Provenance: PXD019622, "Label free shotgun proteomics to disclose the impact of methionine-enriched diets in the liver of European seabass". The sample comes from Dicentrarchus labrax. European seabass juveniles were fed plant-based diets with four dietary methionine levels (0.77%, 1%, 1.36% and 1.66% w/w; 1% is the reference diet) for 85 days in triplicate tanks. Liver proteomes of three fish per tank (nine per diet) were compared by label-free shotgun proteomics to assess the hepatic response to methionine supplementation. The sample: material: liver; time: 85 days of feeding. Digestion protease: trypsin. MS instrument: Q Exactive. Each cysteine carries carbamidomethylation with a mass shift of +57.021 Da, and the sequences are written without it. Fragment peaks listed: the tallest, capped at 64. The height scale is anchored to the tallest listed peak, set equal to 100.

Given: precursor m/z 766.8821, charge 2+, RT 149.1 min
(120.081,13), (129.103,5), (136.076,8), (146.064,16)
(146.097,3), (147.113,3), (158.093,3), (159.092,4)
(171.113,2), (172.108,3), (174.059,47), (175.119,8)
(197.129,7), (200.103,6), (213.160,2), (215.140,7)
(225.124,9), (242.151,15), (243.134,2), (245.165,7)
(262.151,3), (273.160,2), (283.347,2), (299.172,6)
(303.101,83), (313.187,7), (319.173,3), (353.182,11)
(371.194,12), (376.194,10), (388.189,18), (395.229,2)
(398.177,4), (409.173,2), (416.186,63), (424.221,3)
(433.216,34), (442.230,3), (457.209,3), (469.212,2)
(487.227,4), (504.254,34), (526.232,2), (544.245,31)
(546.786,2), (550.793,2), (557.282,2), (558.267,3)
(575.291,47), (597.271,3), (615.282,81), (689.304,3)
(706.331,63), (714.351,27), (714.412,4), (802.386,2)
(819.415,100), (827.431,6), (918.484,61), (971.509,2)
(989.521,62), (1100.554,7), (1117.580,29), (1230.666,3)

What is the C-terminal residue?
The residue is arginine (R).

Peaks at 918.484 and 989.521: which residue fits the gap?
The spacing of 71.037 matches alanine (A), whose residue mass is 71.037.

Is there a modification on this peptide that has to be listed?
Yes, list acetylation on the N-terminus.

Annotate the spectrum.
y9 (819.415), b2 (303.101), b5 (615.282), b3 (416.186), y8 (706.331), y11 (989.521), y10 (918.484), y7 (575.291), b1 (174.059), y5 (433.216), y6 (504.254), b4 (544.245), y12 (1117.580), b6 (714.351), a3 (388.189), a1 (146.064), int. LQ (242.151), int. ELQ (371.194), int. ELQ-H2O (353.182), y4 (376.194), int. EL-H2O (225.124), y1 (175.119), b10 (1100.554), int. LQA (313.187), int. EL-CO (215.140), int. QAV (299.172), int. QA (200.103), b7 (827.431), b3-H2O (398.177), y6-NH3 (487.227), y8-NH3 (689.304), b5-H2O (597.271), y7-NH3 (558.267), y2 (262.151), y3 (319.173), y13 (1230.666), y1-NH3 (158.093), int. ELQA (442.230), int. QA-CO (172.108), b4-H2O (526.232), y9-NH3 (802.386), int. VL (213.160), int. EL (243.134), y7-H2O (557.282), int. AV (171.113), y11-H2O (971.509)

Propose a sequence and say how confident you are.
[Acetyl]-MELQAVLMAAGGGSR [high]

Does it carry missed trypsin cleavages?
Zero.

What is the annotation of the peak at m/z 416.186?
m/z 416.186 is due to b3, that is, the first 3 residues (MEL), charge 1+.

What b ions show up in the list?
b1, b2, b3, b4, b5, b6, b7 and b10.

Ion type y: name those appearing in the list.
y1, y2, y3, y4, y5, y6, y7, y8, y9, y10, y11, y12 and y13.